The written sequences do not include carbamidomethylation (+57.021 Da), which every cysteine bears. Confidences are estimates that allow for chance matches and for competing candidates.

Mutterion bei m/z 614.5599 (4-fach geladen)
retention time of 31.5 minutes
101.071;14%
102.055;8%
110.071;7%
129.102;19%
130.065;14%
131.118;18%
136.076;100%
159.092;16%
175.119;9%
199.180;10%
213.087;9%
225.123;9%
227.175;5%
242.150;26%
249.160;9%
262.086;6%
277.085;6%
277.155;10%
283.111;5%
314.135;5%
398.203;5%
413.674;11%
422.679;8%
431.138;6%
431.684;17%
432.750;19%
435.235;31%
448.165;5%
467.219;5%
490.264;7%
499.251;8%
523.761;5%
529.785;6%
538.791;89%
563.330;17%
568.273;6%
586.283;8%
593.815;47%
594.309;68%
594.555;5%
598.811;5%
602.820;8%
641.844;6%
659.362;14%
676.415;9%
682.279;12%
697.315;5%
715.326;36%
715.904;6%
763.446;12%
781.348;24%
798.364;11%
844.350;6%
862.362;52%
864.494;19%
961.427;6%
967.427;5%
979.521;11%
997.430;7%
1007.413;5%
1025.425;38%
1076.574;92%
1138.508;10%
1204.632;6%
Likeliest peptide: (+26.02)-KGGETSEM(+15.99)YLIQPDTSIKPYR
Confidence in the match: 35%
Runners-up: anything else 65%
Neutral mass: 2454.210 Da
Interpreted peaks:
mz,ion
136.076,immonium Y
1076.574,y9
538.791,y9^2
594.309,y10-NH3^2
862.362,b8
593.815,y10-H2O^2
1025.425,b9
715.326,b7
435.235,y3
242.150,int. IQ
432.750,y7^2
864.494,y7
563.330,y4
431.684,b8^2
659.362,y11^2
101.071,immonium Q
763.446,y6
798.364,b8-CH4SO
979.521,y8
199.180,int. LI-CO
277.155,int. YL
1138.508,b10
249.160,int. YL-CO
175.119,y1
213.087,int. PD
676.415,y5
586.283,b6
602.820,y10^2
102.055,immonium E
499.251,b5
422.679,b8-H2O^2
997.430,a9
490.264,y8^2
568.273,b6-H2O
1204.632,y10
961.427,b9-CH4SO
715.904,y12^2
277.085,int. EM(+15.99)
529.785,y9-H2O^2
844.350,b8-H2O
314.135,int. PDT
697.315,b7-H2O
1007.413,b9-H2O
227.175,int. LI
398.203,b4

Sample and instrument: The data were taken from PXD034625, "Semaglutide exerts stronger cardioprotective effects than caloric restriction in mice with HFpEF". Organism of origin: Mus musculus. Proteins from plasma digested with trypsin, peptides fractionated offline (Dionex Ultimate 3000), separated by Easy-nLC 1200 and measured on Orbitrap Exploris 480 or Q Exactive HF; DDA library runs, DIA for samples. Recorded for this sample: material: blood plasma. The proteins were cleaved with trypsin. How were the ions fragmented? By HCD.